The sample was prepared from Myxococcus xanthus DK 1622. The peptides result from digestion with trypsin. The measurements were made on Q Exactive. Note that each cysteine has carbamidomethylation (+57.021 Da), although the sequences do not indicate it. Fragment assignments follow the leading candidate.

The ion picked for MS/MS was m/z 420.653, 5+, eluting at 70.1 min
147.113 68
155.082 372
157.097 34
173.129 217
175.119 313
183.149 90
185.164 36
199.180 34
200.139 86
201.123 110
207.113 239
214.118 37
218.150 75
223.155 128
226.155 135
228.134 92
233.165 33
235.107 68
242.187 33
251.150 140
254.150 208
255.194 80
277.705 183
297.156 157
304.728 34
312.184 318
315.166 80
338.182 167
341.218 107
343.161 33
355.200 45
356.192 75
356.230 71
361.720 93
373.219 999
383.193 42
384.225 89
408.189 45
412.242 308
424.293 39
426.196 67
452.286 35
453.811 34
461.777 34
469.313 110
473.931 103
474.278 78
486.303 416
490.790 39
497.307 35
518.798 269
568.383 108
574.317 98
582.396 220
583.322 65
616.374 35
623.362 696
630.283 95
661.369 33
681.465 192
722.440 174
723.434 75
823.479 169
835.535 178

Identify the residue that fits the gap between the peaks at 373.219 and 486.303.
With a residue mass of 113.084, leucine or isoleucine (L/I) matches the gap of 113.084.

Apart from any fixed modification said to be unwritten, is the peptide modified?
No, nothing to report.

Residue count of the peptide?
It has 20 residues.

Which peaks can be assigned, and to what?
175.119	y1 +R
373.219	y3 +PT
486.303	y4 +I
623.362	y5 +H
312.184	y5++
361.720	y6++ +V
823.479	y7 +T
412.242	y7++
461.777	y8++ +V
518.798	y10++ +GG
583.322	y11++ +E
661.369	y13++ +GV
242.187	b2 +LK
356.230	b3 +N
469.313	b4 +L
582.396	b5 +L
681.465	b6 +V
835.535	b8 +PG
356.192	y3-NH3
574.317	y11-H2O++
452.286	b4-NH3
226.155	b4-H2O++
155.082	internal PG
157.097	internal GV
173.129	internal VT-CO
200.139	internal NL-CO
201.123	internal VT
214.118	internal GGV
223.155	internal HI-CO
228.134	internal NL
251.150	internal HI
254.150	internal VPG
315.166	internal GGVT
338.182	internal TVH
341.218	internal NLL
343.161	internal GVEG
383.193	internal PGVE

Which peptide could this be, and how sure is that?
LKNLLVPGVEGGVTVHIPTR - 0.99

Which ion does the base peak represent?
Assignment for m/z 373.219: y3, i.e. the last 3 residues (PTR), charge 1+.

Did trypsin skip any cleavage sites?
Cleavage was missed after K2, for a total of 1.

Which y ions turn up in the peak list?
y1, y3, y4, y5, y6, y7, y8, y10, y11 and y13.